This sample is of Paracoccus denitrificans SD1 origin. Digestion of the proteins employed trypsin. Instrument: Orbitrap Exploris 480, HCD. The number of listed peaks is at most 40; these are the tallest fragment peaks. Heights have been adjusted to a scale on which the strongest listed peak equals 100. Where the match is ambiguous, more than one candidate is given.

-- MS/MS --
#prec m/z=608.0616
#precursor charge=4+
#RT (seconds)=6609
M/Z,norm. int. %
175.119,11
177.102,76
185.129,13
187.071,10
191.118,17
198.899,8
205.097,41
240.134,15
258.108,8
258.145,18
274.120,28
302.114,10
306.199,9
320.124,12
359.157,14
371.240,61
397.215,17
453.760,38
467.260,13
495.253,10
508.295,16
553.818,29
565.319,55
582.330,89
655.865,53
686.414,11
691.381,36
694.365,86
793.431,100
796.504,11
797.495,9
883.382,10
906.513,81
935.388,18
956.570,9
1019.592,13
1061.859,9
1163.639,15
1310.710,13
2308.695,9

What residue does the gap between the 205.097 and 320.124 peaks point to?
The residue matching the gap of 115.027 is aspartate (D), residue mass 115.027.

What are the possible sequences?
GFDWATGEALAFGSLLVEGHPVR
Probability: 0.99

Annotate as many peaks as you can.
175.119 (y1), 177.102 (a2), 185.129 (internal-AL), 187.071 (internal-GE), 205.097 (b2), 240.134 (internal-GSL-H2O), 258.108 (internal-GEA), 258.145 (internal-GSL), 302.114 (b3-H2O), 320.124 (b3), 359.157 (internal-ATGE), 371.240 (y3), 397.215 (y7++), 453.760 (y8++), 508.295 (y4), 553.818 (y10++), 565.319 (y5), 582.330 (y11++), 655.865 (y12++), 691.381 (y13++), 694.365 (y6), 793.431 (y7), 906.513 (y8), 935.388 (b9), 1019.592 (y9), 1163.639 (y11), 1310.710 (y12)

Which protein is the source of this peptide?
2-oxoglutarate dehydrogenase E1 component (Pden_0555, A1AZH3), residues 632 to 654.

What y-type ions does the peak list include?
y1, y3, y4, y5, y6, y7, y8, y9, y10, y11, y12 and y13.

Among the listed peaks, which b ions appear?
b2, b3 and b9.